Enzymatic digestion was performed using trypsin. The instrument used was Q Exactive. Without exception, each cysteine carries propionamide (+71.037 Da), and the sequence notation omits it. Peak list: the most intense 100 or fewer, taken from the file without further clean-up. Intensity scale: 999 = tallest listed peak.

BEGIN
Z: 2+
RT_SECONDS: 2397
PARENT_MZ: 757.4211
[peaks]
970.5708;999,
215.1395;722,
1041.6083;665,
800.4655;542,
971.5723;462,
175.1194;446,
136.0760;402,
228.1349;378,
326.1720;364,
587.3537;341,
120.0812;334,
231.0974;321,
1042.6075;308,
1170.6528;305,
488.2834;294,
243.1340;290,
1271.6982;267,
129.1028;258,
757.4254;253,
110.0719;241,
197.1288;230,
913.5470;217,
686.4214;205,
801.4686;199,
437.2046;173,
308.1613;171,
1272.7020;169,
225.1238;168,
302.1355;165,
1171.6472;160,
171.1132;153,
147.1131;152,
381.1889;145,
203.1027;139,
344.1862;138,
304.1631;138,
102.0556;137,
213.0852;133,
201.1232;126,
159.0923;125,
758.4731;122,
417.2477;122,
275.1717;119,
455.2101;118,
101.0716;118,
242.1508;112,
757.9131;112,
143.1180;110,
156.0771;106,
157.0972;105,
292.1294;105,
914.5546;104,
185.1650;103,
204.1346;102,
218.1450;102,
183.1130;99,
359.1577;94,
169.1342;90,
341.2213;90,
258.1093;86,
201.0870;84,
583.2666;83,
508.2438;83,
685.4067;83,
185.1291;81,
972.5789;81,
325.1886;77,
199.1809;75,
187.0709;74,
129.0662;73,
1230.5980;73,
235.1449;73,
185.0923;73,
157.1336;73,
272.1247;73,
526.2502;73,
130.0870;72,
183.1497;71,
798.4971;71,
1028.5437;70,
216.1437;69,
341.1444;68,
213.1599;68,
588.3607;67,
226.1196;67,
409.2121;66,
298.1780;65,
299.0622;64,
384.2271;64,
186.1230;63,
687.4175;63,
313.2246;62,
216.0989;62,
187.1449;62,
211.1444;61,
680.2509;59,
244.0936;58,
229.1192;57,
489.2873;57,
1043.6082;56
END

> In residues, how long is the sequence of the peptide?
Length: 14 residues.

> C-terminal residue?
Arginine (R)

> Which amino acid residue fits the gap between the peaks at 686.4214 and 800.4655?
The two peaks differ by 114.0441; this matches asparagine (N), residue mass 114.0429.

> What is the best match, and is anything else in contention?
ELTEAGLNVVALER, probability 0.90

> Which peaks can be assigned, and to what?
101.0716 is int. AG-CO; 102.0556 is a1; 129.0662 is int. AG; 143.1180 is int. GL-CO; 157.1336 is int. AL-CO; 171.1132 is int. GL; 175.1194 is y1; 185.1291 is int. AL; 201.0870 is int. EA; 203.1027 is int. TE-CO; 215.1395 is a2; 216.1437 is a2 isotope; 225.1238 is b2-H2O; 228.1349 is int. LN; 231.0974 is int. TE; 242.1508 is int. AGL; 243.1340 is b2; 258.1093 is int. EAG; 302.1355 is int. TEA; 304.1631 is y2; 326.1720 is b3-H2O; 344.1862 is b3; 359.1577 is int. TEAG; 384.2271 is int. GLNV; 417.2477 is y3; 455.2101 is b4-H2O; 488.2834 is y4; 489.2873 is y4 isotope; 526.2502 is b5-H2O; 587.3537 is y5; 588.3607 is y5 isotope; 686.4214 is y6; 800.4655 is y7; 801.4686 is y7 isotope; 913.5470 is y8; 914.5546 is y8 isotope; 970.5708 is y9; 971.5723 is y9 isotope; 972.5789 is y9 2nd isotope; 1041.6083 is y10; 1042.6075 is y10 isotope; 1043.6082 is y10 2nd isotope; 1170.6528 is y11; 1171.6472 is y11 isotope; 1271.6982 is y12; 1272.7020 is y12 isotope

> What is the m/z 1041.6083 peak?
m/z 1041.6083 is labelled y10, which refers to the last 10 residues (AGLNVVALER), charge 1+.

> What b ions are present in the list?
b2 and b3.